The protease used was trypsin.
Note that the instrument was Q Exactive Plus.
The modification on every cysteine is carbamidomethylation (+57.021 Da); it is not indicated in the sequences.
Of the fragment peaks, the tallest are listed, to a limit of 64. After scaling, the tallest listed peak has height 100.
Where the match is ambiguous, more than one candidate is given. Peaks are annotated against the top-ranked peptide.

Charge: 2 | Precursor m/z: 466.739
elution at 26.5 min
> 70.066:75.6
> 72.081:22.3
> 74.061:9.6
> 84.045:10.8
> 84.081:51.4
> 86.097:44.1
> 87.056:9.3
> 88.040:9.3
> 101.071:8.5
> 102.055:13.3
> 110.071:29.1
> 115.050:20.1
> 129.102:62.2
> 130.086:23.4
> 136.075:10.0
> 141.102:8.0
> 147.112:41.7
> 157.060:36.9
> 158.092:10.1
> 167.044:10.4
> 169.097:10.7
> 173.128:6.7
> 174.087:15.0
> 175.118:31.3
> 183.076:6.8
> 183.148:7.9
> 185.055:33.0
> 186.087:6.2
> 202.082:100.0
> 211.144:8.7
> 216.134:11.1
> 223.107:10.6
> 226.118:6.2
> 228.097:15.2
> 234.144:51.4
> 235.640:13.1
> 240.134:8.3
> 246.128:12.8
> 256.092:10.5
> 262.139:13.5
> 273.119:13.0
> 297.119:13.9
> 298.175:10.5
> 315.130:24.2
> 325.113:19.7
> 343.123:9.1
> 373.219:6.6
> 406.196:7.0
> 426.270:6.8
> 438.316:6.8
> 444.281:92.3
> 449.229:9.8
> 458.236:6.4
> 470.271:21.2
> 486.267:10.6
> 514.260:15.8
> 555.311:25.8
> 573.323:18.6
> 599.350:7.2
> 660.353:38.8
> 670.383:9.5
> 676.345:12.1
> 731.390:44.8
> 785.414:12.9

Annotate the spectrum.
202.082 b2 | 444.281 y4 | 70.066 P immonium | 129.102 y1-H2O | 234.144 y2 | 84.081 K-NH3 immonium | 731.390 y7 | 86.097 L/I immonium | 147.112 y1 | 660.353 y6 | 185.055 b2-NH3 | 555.311 y5-H2O | 130.086 y1-NH3 | 573.323 y5 | 174.087 a2 | 102.055 E immonium | 273.119 b3 | 216.134 y2-H2O | 84.045 E-H2O immonium | 298.175 int. PLS | 256.092 b3-NH3 | 158.092 int. NA-CO | 87.056 N immonium | 343.123 b4-NH3 | 211.144 int. PL | 183.148 int. PL-CO | 426.270 y4-H2O | 186.087 int. NA

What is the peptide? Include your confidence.
SNASEPLSK, 99%
Probable co-eluting peptide: VRTELADK, charge 2, m/z 466.26; its peaks: 262.139 y2 | 486.267 b4 | 599.350 b5 | 670.383 b6 | 676.345 y6 | 785.414 b7